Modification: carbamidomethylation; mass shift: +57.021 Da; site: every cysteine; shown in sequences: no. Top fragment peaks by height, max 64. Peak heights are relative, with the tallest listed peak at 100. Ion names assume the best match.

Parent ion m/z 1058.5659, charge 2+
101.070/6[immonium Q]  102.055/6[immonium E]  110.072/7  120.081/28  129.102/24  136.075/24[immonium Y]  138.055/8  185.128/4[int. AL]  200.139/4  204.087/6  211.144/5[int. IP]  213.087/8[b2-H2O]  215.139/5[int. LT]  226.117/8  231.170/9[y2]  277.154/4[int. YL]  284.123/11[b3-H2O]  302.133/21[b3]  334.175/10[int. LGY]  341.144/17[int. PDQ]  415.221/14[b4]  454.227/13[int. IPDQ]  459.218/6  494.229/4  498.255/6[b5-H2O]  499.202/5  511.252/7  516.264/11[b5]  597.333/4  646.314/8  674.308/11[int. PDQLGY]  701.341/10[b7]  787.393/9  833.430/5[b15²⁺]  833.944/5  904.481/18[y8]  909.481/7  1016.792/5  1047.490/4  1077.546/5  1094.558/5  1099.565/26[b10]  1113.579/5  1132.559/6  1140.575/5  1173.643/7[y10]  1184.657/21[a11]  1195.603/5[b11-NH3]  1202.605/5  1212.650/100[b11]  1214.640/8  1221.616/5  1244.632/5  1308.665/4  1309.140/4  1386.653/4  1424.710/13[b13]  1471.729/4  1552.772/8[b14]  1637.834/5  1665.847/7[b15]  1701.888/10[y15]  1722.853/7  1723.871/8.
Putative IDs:
#1 [Acetyl]-TSALTQGLERIPDQLGYLV: 0.99
Chemical formula: C94H154N24O31
Precursor mass error: -1.9 ppm
Backbone bonds with an ion: 11 of 18
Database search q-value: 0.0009
Order taken from the database: T1-A3, Q6-G7, L8-E9, P12-D13, G16-Y17, L18-V19

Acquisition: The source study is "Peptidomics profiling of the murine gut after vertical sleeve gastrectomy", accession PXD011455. The material is from Mus musculus. The sample: extract: 80% acetonitrile supernatant, HLB solid phase extraction, reduced and alkylated peptides. No protease digestion was performed before the peptides were measured. The instrument used was Q Exactive.